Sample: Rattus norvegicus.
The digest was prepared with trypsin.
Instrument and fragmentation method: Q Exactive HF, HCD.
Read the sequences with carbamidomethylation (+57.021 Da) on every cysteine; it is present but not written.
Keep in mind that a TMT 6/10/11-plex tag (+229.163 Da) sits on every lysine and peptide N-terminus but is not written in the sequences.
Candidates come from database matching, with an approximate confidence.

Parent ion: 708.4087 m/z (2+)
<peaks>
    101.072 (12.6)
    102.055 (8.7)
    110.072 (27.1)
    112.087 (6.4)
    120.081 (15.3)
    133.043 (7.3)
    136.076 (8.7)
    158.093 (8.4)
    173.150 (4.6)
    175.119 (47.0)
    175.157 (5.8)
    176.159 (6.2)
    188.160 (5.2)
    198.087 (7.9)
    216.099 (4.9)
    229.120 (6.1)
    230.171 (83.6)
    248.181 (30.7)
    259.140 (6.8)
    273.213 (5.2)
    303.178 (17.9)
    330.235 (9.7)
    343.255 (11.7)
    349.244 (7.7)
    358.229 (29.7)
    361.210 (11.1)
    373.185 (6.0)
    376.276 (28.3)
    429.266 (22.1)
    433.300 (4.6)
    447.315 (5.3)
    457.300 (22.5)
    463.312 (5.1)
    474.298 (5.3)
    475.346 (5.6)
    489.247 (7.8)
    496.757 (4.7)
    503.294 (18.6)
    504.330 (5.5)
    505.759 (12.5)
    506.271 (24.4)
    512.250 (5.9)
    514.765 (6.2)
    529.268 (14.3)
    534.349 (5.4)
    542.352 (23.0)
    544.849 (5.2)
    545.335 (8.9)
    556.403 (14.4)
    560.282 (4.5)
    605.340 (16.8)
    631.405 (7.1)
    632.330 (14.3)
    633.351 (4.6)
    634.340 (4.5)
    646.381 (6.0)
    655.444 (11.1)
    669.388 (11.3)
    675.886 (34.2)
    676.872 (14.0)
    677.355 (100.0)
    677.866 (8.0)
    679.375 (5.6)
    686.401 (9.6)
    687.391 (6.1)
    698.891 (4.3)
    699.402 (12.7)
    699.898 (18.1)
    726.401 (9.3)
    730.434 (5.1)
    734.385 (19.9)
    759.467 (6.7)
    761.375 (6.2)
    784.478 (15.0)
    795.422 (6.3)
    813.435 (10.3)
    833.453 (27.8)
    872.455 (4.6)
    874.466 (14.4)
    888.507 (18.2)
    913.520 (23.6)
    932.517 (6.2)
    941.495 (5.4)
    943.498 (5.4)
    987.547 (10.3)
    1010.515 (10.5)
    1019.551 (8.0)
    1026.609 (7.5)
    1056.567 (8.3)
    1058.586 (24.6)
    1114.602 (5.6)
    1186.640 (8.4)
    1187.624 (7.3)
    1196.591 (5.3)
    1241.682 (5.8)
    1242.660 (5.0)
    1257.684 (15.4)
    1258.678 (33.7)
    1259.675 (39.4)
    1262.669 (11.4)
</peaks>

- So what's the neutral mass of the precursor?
  Applying (m/z − 1.00728) × 2 yields 1414.803 Da.

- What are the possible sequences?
  QAIIEELNTR
P(correct): 99%

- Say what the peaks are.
  101.072 → Q immonium
102.055 → E immonium
112.087 → R-NH3 immonium
158.093 → y1-NH3
175.119 → y1
230.171 → cleaved tag
259.140 → y2-NH3
330.235 → a1
358.229 → b1
373.185 → y3-NH3
429.266 → b2
503.294 → y4
542.352 → b3
632.330 → y5
699.402 → precursor-H2O²⁺
699.898 → precursor-NH3²⁺
761.375 → y6
784.478 → b5
874.466 → y7
913.520 → b6
987.547 → y8
1026.609 → b7
1058.586 → y9

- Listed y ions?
  y1, y4, y5, y6, y7, y8 and y9.